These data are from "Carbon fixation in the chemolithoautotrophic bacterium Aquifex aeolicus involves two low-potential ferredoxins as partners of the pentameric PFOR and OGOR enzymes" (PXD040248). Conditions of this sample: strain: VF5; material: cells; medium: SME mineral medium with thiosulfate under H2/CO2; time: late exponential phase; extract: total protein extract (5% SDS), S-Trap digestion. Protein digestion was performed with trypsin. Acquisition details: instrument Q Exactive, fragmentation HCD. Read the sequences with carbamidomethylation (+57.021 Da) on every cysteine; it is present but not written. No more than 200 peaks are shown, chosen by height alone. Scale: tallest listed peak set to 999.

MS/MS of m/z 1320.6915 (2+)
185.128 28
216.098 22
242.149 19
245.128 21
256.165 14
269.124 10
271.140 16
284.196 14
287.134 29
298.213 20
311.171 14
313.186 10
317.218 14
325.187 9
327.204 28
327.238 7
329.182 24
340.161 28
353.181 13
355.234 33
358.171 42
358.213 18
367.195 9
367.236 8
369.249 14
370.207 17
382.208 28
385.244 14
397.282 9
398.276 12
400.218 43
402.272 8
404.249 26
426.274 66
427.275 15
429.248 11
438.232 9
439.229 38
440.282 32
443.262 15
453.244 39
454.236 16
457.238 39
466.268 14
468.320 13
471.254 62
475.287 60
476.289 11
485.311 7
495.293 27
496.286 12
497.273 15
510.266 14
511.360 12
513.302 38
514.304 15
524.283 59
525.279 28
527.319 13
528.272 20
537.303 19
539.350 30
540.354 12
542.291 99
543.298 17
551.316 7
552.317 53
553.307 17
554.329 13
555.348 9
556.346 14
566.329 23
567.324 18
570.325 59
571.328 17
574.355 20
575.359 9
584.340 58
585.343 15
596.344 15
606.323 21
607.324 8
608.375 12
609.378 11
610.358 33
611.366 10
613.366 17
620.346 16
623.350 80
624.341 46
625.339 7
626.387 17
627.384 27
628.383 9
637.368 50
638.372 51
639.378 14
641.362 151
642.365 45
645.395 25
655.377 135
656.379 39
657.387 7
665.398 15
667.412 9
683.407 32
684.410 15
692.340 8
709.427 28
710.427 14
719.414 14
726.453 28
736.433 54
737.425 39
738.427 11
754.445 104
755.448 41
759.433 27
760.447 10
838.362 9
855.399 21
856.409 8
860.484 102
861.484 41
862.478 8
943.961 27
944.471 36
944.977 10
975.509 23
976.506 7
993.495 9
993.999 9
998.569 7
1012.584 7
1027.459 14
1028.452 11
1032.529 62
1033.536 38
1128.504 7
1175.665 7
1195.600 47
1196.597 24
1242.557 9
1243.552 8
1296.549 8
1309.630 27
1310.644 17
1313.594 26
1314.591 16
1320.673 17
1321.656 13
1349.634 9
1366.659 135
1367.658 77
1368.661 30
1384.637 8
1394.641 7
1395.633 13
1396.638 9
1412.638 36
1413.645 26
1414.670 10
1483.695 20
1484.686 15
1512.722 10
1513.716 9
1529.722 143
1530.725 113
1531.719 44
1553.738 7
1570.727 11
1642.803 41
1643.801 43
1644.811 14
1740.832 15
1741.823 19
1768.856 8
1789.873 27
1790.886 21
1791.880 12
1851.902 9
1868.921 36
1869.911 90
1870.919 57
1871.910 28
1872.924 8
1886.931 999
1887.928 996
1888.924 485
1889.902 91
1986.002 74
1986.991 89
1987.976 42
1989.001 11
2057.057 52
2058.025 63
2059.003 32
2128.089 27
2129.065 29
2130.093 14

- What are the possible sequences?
  LALSQAAVPFIYGNYGDTNAVASGLK
P(correct): 99%
Competing matches: none close

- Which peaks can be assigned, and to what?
  b2 = 185.128; int SQ = 216.098; int AAV = 242.149; int PF = 245.128; int SQA-H2O = 269.124; int QAA = 271.140; int SQA = 287.134; b3 = 298.213; int LSQ-H2O = 311.171; y3 = 317.218; int LSQ = 329.182; int SQAA = 358.171; int PFI = 358.213; b4-H2O = 367.236; int QAAV = 370.207; b4 = 385.244; int ALSQ = 400.218; y4 = 404.249; y5 = 475.287; y5 isotope = 476.289; a5 = 485.311; b5-H2O = 495.293; b5 = 513.302; b5 isotope = 514.304; y6-H2O = 556.346; b6-H2O = 566.329; y6 = 574.355; y6 isotope = 575.359; b6 = 584.340; b6 isotope = 585.343; y7-H2O = 627.384; y7-H2O isotope = 628.383; b7-H2O = 637.368; y7 = 645.395; b7 = 655.377; b7 isotope = 656.379; b7 2nd isotope = 657.387; int PFIYGN = 692.340; a8 = 726.453; b8-H2O = 736.433; b8-NH3 = 737.425; b8-NH3 isotope = 738.427; b8 = 754.445; b8 isotope = 755.448; y8 = 759.433; y9 = 860.484; y9 isotope = 861.484; y18++ = 943.961; y18++ isotope = 944.471; y18++ 2nd isotope = 944.977; y10 = 975.509; y10 isotope = 976.506; y19++ = 993.495; y19++ isotope = 993.999; b10 = 998.569; y11 = 1032.529; y11 isotope = 1033.536; y12 = 1195.600; y12 isotope = 1196.597; y13 = 1309.630; y13 isotope = 1310.644; y14-NH3 = 1349.634; y14 = 1366.659; y14 isotope = 1367.658; y14 2nd isotope = 1368.661; y15 = 1529.722; y15 isotope = 1530.725; y15 2nd isotope = 1531.719; y16 = 1642.803; y16 isotope = 1643.801; y16 2nd isotope = 1644.811; y17 = 1789.873; y17 isotope = 1790.886; y17 2nd isotope = 1791.880; y18-H2O = 1868.921; y18-NH3 = 1869.911; y18-NH3 isotope = 1870.919; y18-NH3 2nd isotope = 1871.910; y18-NH3 3rd isotope = 1872.924; y18 = 1886.931; y18 isotope = 1887.928; y18 2nd isotope = 1888.924; y19 = 1986.002; y19 isotope = 1986.991; y21 = 2128.089

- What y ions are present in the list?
  y3, y4, y5, y6, y7, y8, y9, y10, y11, y12, y13, y14, y15, y16, y17, y18, y19 and y21.

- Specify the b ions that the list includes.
  b2, b3, b4, b5, b6, b7, b8 and b10.